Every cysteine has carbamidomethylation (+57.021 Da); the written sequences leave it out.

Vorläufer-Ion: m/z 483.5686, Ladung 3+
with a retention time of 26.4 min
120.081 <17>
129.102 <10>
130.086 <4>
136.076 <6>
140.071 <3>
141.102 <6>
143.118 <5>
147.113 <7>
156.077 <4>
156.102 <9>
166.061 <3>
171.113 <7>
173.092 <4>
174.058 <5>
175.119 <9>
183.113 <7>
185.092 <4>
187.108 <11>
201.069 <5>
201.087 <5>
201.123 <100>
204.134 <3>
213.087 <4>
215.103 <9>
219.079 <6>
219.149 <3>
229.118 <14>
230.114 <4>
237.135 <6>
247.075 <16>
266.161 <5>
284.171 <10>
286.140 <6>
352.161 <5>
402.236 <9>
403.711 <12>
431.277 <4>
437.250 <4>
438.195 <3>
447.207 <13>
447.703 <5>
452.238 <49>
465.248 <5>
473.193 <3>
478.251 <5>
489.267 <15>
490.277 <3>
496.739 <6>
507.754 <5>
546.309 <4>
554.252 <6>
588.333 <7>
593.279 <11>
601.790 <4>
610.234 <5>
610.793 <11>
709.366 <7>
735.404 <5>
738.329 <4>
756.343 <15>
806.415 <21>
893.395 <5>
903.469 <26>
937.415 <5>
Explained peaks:
175.119: y1 +R
431.277: y3 +QK
709.366: y5 +YD
806.415: y6 +P
403.711: y6^2
903.469: y7 +P
452.238: y7^2
247.075: b2 +MD
507.754: y8-18^2
219.079: a2
286.140: internal-DVA
136.076: imm. Y
Potential peptides: {"MDVAEPPYDQKR": "90%"}
PTMs: none
Formula: C62H97N17O21S
Precursor error: +5.1 ppm
Matched intensity: 28%
Cleavages seen: 6 of 11
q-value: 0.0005
Order taken from the database: M1-D2, V3-E5, Y8-D9, Q10-K11

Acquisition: The sample: organism: Metallosphaera javensis; material: whole cells; treatment: none (host monoculture). The protease used was trypsin. Instrument = Orbitrap Exploris 480; fragmentation = HCD.